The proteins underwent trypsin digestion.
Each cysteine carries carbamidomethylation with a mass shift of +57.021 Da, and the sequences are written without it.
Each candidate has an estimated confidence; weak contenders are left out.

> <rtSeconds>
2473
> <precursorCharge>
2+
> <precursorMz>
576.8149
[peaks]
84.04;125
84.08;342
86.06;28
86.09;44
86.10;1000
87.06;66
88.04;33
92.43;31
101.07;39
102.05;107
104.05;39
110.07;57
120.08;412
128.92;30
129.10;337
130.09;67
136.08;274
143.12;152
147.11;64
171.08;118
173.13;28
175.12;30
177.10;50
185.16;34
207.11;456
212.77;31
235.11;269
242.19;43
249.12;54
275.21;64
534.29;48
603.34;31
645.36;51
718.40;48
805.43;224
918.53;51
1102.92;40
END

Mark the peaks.
y1 +K = 147.11, y2 +K = 275.21, y5 +SGD = 534.29, y7 +AL = 718.40, y8 +S = 805.43, y9 +L = 918.53, b2 +SF = 235.11, y1-H2O = 129.10, y1-NH3 = 130.09, a2 = 207.11, Imm-K-NH3 = 84.08, Imm-L/I = 86.10, Imm-D = 88.04, Imm-F = 120.08

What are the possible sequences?
SFLSALSGDKK
Estimated confidence: 99%
Other contenders: -

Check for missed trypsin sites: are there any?
Yes; the enzyme missed 1, after K10.